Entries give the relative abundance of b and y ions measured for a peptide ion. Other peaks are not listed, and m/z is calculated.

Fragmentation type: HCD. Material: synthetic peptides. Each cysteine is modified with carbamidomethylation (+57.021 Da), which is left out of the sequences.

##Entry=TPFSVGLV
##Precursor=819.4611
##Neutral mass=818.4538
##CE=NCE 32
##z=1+
199.108 / 28 "b2"
288.192 / 8 "y3"
346.176 / 53 "b3"
433.208 / 100 "b4"
589.298 / 35 "b6"
702.382 / 16 "b7"
//

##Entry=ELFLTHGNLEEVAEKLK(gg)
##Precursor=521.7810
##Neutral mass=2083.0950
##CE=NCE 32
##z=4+
243.134 / 19 "b2"
261.156 / 31 "y1"
351.711 / 7 "y5++"
374.240 / 25 "y2"
390.202 / 3 "b3"
401.245 / 5 "y6++"
456.732 / 9 "b8++"
502.335 / 26 "y3"
577.796 / 3 "b10++"
631.377 / 46 "y4"
702.414 / 100 "y5"
740.891 / 1 "y12++"
791.415 / 8 "y13++"
801.483 / 24 "y6"
912.457 / 23 "b8"
930.525 / 13 "y7"
1025.542 / 4 "b9"
1154.584 / 4 "b10"
1283.627 / 3 "b11"
//

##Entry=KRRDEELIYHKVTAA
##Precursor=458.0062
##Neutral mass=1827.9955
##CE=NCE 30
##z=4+
161.092 / 24 "y2"
278.669 / 37 "b4++"
309.838 / 2 "b7+++"
313.685 / 13 "y6++"
343.191 / 11 "b5++"
395.216 / 9 "y7++"
407.712 / 37 "b6++"
447.574 / 20 "b10+++"
464.254 / 80 "b7++"
489.303 / 22 "y5"
490.272 / 91 "b11+++"
520.796 / 100 "b8++"
523.295 / 76 "b12+++"
556.978 / 52 "b13+++"
572.822 / 2 "y10++"
580.657 / 96 "b14+++"
602.328 / 63 "b9++"
626.362 / 22 "y6"
670.857 / 54 "b10++"
734.905 / 11 "b11++"
789.425 / 7 "y7"
1040.585 / 2 "b8"
//

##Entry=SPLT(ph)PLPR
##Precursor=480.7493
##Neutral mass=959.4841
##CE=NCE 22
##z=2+
175.119 / 5 "y1"
185.092 / 20 "b2"
272.172 / 23 "y2"
298.176 / 19 "b3"
388.707 / 16 "y6++"
437.233 / 73 "y7++"
479.190 / 21 "b4"
482.309 / 100 "y4"
663.323 / 18 "y5"
689.327 / 10 "b6"
776.407 / 31 "y6"
786.380 / 2 "b7"
//

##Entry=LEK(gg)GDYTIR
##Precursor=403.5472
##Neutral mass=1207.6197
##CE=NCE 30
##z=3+
175.119 / 35 "y1"
195.129 / 4 "y3++"
243.134 / 22 "b2"
288.203 / 51 "y2"
329.164 / 2 "b5++"
389.251 / 100 "y3"
483.754 / 11 "y7++"
485.272 / 4 "b3"
552.314 / 48 "y4"
657.320 / 5 "b5"
667.341 / 15 "y5"
724.362 / 67 "y6"
//